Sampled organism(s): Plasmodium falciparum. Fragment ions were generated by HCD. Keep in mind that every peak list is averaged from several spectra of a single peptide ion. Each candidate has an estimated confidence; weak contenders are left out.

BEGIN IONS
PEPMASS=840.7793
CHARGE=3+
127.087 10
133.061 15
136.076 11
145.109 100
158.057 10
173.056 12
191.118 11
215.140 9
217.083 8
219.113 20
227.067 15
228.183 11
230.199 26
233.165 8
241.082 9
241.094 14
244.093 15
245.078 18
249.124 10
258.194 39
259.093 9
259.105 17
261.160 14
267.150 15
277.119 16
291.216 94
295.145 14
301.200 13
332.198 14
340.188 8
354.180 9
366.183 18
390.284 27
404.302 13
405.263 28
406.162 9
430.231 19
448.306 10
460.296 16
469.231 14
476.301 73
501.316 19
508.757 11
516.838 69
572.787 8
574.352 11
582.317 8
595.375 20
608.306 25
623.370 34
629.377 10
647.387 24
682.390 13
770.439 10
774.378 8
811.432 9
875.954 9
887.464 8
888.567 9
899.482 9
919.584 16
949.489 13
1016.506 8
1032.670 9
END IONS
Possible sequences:
1. [iTRAQ4plex]-LFAFFEEESEDIK[iTRAQ4plex]EQVK[iTRAQ4plex]: 0.99
Calculated monoisotopic mass: 2519.3161 Da
Order taken from the database: S9-E10, E14-Q15
Annotated peaks:
- 145.109: cleaved tag
- 191.118: int FA-CO
- 217.083: int ES
- 219.113: int FA
- 227.067: int ED-H2O
- 230.199: a1
- 241.082: int EE-H2O
- 245.078: int ED
- 249.124: int FE-CO
- 258.194: b1
- 259.093: int EE
- 259.105: int FE-H2O
- 267.150: int FF-CO
- 277.119: int FE
- 291.216: y1
- 295.145: int FF
- 366.183: int FAF
- 390.284: y2
- 405.263: b2
- 406.162: int FEE
- 448.306: a3
- 460.296: y5++
- 476.301: b3
- 501.316: y3-NH3
- 516.838: y6++
- 574.352: y7++
- 595.375: a4
- 623.370: b4
- 629.377: y4-H2O
- 647.387: y4
- 682.390: y9++
- 770.439: b5
- 811.432: y11++
- 875.954: y12++
- 899.482: b6
- 919.584: y5
- 949.489: y13++
- 1032.670: y6